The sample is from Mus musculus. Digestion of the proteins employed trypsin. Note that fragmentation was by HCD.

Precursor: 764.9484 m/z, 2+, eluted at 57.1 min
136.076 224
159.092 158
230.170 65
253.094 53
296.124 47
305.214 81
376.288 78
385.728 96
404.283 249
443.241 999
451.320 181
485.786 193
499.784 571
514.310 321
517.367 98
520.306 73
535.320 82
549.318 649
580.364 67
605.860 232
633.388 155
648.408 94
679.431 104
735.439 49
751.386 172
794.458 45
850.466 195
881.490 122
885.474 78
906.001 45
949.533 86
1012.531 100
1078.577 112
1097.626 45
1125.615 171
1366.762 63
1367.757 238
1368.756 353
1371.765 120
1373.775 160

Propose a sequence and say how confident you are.
(tmtpro)-VLMSDVEK(tmtpro) (99%)

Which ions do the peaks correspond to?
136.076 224 n/a
159.092 158 n/a
230.170 65 n/a
253.094 53 n/a
296.124 47 n/a
305.214 81 cleaved tag
376.288 78 a1
385.728 96 n/a
404.283 249 b1
443.241 999 n/a
451.320 181 y1
485.786 193 n/a
499.784 571 n/a
514.310 321 n/a
517.367 98 b2
520.306 73 n/a
535.320 82 n/a
549.318 649 n/a
580.364 67 y2
605.860 232 n/a
633.388 155 n/a
648.408 94 b3
679.431 104 y3
735.439 49 b4
751.386 172 n/a
794.458 45 y4
850.466 195 b5
881.490 122 y5
885.474 78 n/a
906.001 45 n/a
949.533 86 b6
1012.531 100 y6
1078.577 112 b7
1097.626 45 n/a
1125.615 171 y7
1366.762 63 n/a
1367.757 238 n/a
1368.756 353 n/a
1371.765 120 n/a
1373.775 160 n/a

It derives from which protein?
NADP-dependent malic enzyme (Me1, P06801), residues 89 to 96.

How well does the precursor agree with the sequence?
Calc. m/z 764.9487, error -0.3 ppm.